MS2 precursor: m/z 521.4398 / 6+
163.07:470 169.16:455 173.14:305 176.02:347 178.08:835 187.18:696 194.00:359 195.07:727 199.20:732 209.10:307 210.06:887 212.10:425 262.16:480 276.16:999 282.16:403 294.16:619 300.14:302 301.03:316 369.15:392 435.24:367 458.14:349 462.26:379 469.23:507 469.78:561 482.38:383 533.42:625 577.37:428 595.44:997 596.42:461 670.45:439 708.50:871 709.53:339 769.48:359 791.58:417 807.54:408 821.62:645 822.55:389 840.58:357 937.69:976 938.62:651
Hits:
- (cam)-LLSHSLLVTLAC(cam)HHPSDFTPAVHASLDK: 0.35
Precursor neutral mass: 3122.595 Da
Marked peaks: 262.16: y(2), 462.26: y(4), 533.42: y(5), 577.37: b(5)-H2O, 595.44: b(5), 596.42: b(5) iso1, 670.45: y(6), 708.50: b(6), 709.53: b(6) iso1, 769.48: y(7), 821.62: b(7), 822.55: b(7) iso1, 840.58: y(8), 937.69: y(9), 938.62: y(9) iso1

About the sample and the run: The digesting enzyme was trypsin. Fragmentation was done with HCD. Fragments were measured at unit resolution, so match them within 0.5 m/z.